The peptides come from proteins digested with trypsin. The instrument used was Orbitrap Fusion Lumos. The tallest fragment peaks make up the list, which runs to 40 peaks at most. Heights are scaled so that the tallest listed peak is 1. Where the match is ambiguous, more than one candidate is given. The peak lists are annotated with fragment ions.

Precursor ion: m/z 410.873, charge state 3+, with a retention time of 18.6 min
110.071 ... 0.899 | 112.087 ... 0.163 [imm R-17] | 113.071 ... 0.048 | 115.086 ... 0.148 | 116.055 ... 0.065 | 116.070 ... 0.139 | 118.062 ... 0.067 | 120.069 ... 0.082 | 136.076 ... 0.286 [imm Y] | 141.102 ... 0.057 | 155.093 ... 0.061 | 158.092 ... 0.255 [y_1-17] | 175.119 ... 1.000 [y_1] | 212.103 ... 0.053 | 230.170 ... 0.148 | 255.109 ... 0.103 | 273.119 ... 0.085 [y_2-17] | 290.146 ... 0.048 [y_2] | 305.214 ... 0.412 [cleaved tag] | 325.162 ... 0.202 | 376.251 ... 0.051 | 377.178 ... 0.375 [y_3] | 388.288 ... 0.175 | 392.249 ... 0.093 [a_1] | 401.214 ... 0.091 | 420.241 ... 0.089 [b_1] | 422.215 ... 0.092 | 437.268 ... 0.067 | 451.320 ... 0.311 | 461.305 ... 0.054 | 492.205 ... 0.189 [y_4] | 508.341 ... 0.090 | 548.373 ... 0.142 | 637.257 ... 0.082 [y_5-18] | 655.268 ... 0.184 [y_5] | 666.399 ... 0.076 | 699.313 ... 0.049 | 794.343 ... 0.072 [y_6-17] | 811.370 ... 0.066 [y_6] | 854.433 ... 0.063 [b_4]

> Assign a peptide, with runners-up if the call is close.
[TMTpro]-DRYDSDR [confident, 99%]

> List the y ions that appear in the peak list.
y1, y2, y3, y4, y5 and y6.

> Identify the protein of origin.
Eukaryotic translation initiation factor 4B (Eif4b, Q8BGD9), residues 226 to 232.

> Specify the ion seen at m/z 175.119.
Ion: y_1. m/z: 175.119. Corresponds to the last residue (R), charge 1+.